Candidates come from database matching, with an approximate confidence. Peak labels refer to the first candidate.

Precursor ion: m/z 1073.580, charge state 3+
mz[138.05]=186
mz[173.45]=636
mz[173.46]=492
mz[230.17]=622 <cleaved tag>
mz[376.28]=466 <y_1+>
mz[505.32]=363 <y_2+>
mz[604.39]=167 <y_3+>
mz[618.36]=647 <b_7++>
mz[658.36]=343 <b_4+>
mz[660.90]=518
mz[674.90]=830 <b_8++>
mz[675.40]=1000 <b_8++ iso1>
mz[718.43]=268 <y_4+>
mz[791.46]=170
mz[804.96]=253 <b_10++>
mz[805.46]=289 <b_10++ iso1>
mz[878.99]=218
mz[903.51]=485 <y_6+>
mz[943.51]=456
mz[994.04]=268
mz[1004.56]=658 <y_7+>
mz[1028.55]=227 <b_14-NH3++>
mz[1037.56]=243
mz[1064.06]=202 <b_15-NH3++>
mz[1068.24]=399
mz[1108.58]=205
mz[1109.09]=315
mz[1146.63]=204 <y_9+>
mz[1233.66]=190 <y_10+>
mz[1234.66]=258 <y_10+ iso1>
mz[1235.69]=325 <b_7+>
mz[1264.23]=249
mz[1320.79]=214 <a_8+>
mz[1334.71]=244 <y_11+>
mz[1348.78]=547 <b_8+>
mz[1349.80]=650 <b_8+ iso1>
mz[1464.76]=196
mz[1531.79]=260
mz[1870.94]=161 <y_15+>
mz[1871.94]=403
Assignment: (tmt)-ELADK(tmt)YGIPYFETSAATGQNVEK(tmt)
Match confidence: firm, 99%
Alternative assignments: none
Modified residues: a TMT 6/10/11-plex tag on the N-terminus, a TMT 6/10/11-plex tag on K5 and a TMT 6/10/11-plex tag on K23
Calculated monoisotopic mass: 3217.7115 Da
Intensity explained: 65%
Bond coverage: 13 of 22
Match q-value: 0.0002
Protein: Ras-related protein Rab-27B (RAB27B, O00194)
Measured neutral mass: 3217.718 Da

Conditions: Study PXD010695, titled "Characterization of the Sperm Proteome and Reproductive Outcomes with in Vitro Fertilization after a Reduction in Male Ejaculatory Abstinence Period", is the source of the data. The sample was obtained from Homo sapiens. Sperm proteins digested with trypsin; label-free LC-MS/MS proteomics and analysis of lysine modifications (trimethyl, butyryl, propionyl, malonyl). Conditions of this sample: material: sperm from semen; clinical group: normal. Proteolytic enzyme: trypsin. Acquisition details: instrument Orbitrap Fusion, fragmentation HCD.